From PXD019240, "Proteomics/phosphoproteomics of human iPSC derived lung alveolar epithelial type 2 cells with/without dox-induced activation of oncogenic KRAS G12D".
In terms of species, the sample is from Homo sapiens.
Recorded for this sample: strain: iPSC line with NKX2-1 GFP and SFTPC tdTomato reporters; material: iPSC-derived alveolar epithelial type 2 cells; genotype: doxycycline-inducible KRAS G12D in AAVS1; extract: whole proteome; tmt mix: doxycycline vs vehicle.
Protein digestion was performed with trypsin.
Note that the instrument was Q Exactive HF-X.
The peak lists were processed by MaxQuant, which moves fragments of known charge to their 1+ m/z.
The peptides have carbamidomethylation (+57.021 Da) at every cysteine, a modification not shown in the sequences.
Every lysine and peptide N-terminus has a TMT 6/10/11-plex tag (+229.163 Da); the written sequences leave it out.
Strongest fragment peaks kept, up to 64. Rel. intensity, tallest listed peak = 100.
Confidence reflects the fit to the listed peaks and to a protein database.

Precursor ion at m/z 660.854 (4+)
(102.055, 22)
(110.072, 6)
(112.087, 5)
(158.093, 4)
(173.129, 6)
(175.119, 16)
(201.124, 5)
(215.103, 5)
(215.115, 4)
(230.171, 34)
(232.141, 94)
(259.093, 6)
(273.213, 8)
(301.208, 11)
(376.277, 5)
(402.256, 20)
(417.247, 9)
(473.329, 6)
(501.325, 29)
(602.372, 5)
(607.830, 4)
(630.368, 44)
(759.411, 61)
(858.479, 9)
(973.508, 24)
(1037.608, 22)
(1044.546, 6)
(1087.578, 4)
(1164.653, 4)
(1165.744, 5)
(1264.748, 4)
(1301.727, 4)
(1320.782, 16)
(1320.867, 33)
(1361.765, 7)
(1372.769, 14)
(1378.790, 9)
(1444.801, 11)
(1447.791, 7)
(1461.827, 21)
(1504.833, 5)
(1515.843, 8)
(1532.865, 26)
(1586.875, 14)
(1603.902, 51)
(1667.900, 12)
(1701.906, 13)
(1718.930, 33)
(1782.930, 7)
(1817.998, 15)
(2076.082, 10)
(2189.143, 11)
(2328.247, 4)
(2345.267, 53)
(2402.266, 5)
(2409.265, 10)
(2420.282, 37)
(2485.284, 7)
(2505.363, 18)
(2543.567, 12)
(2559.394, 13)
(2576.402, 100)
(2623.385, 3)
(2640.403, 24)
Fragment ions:
| m/z | ion |
|---|---|
| 175.119 | y1 |
| 232.141 | y2 |
| 1037.608 | y7 |
| 1264.748 | y9 |
| 1378.790 | y10 |
| 1667.900 | y13 |
| 1782.930 | y14 |
| 301.208 | b1 |
| 402.256 | b2 |
| 501.325 | b3 |
| 630.368 | b4 |
| 759.411 | b5 |
| 858.479 | b6 |
| 973.508 | b7 |
| 1044.546 | b8 |
| 2409.265 | b18 |
| 158.093 | y1-NH3 |
| 215.115 | y2-NH3 |
| 1361.765 | y10-NH3 |
| 1461.827 | y11-CH4SO |
| 1532.865 | y12-CH4SO |
| 1603.902 | y13-CH4SO |
| 1718.930 | y14-CH4SO |
| 1817.998 | y15-CH4SO |
| 2076.082 | y17-CH4SO |
| 2345.267 | b18-CH4SO |
| 273.213 | a1 |
| 473.329 | a3 |
| 602.372 | a4 |
| 2640.403 | prec |
| 102.055 | E immonium |
| 110.072 | H immonium |
| 112.087 | R-NH3 immonium |
| 230.171 | whole tag |
Sequences that fit:
  ATVEEVDAAM[+15.9949]NARPHKVDGR (confidence 99%)
Modifications: oxidation on M10
Theoretical neutral mass: 2639.3855 Da
Explained intensity: 65%
Backbone bonds with an ion: 13 of 19
Observed mass: 2639.387 Da
Termini: one end was not made by the enzyme